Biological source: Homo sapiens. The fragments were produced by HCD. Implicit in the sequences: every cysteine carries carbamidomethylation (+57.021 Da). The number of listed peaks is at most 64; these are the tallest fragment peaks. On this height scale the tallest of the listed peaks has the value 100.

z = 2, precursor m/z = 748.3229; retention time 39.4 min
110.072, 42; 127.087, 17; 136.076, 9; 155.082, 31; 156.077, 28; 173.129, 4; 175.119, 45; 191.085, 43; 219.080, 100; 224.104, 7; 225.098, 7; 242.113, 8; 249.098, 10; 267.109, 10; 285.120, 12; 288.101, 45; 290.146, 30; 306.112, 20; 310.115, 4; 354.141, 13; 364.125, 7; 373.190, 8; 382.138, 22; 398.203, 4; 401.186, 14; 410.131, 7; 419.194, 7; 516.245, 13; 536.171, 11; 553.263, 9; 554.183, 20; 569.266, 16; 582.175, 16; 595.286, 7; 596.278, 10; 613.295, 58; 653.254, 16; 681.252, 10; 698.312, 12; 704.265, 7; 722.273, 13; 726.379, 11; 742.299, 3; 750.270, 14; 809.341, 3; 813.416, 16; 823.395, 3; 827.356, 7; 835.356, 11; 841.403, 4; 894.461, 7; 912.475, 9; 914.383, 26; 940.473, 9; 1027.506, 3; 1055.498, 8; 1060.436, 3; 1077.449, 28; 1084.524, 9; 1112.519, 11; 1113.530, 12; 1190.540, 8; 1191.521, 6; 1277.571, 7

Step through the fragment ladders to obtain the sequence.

Charge 2+ and m/z 748.3229 put the neutral mass of the precursor at 1494.631 Da.

y series, read from the C-terminus, starting from water plus a proton (19.018):
y1 156.077: +137.059 = H
y2 285.120: +129.043 = E
y3 398.203: +113.083 = L/I
y5 569.266: +171.063 = a gap that could be G + N
y6 698.312: +129.046 = E
y7 827.356: +129.044 = E
y8 914.383: +87.027 = S
y9 1077.449: +163.066 = Y
y10 1190.540: +113.091 = L/I
y11 1277.571: +87.031 = S
Difference between MH+ and the last y ion: 218.07 = a gap that could be A + M(+15.99), or M + S

b-ion series, N-terminus onward, starting at 1.007 (a proton):
b2 219.080: +218.073 = a gap that could be A + M(+15.99), or M + S
b3 306.112: +87.032 = S
b4 419.194: +113.082 = L/I

Reading, N- to C-terminus: [218.073]SLYSEE[171.063]LEH (unresolved stretches are given as masses). I and L are not distinguished.

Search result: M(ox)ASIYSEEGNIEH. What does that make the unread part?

The gap of 218.073 is M(ox)A, calculated 218.073.
The gap of 171.063 is GN, calculated 171.064.
Calculated mass 1494.630 Da; observed 1494.631 Da.

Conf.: 99%
Assigned peaks: 110.072 (imm(H)); 136.076 (imm(Y)); 155.082 (b2-CH4SO); 156.077 (y1); 191.085 (a2); 219.080 (b2); 242.113 (b3-CH4SO); 267.109 (y2-H2O); 285.120 (y2); 288.101 (b3-H2O); 306.112 (b3); 398.203 (y3); 401.186 (b4-H2O); 419.194 (b4); 569.266 (y5); 698.312 (y6); 809.341 (y7-H2O); 827.356 (y7); 914.383 (y8); 1060.436 (y9-NH3); 1077.449 (y9); 1190.540 (y10); 1277.571 (y11)